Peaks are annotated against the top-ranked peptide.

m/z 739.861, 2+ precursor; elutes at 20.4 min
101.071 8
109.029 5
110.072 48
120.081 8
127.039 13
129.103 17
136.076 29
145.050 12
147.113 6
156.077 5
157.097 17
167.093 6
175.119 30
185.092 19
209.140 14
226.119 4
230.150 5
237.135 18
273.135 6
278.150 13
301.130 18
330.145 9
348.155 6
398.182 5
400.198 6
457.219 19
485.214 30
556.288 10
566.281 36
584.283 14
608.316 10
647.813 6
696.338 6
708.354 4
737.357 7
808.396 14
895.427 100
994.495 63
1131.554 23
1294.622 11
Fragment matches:
- 895.427: y_8+
- 994.495: y_9+
- 110.072: immonium H
- 566.281: y_10++
- 485.214: b_4+
- 175.119: y_1+
- 136.076: immonium Y
- 1131.554: y_10+
- 457.219: a_4+
- 185.092: b_2+
- 301.130: int YH
- 237.135: int HV
- 157.097: a_2+
- 584.283: b_5+
- 209.140: int HV-CO
- 808.396: y_7+
- 1294.622: y_11+
- 608.316: y_5+
- 556.288: a_5+
- 330.145: b_3-H2O+
- 101.071: immonium Q
- 737.357: y_6+
- 273.135: int YH-CO
- 696.338: y_12++
- 647.813: y_11++
- 400.198: int YHV
- 348.155: b_3+
- 398.182: int PYH
Suggested sequence: SPYHVSAEYQAAR
Probability: 99%
Lower-ranked matches: none in contention
PTMs: none
Chemical formula: C65H95N19O21
Intensity explained: 86%
Cleavages seen: 9 of 12
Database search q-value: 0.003
Termini: one end was not made by the enzyme

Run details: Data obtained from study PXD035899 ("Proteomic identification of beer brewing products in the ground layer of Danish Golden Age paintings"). The sample: material: painting ground layer (canvas). Proteins were subjected to digestion with trypsin. Instrument: Q Exactive HF, HCD.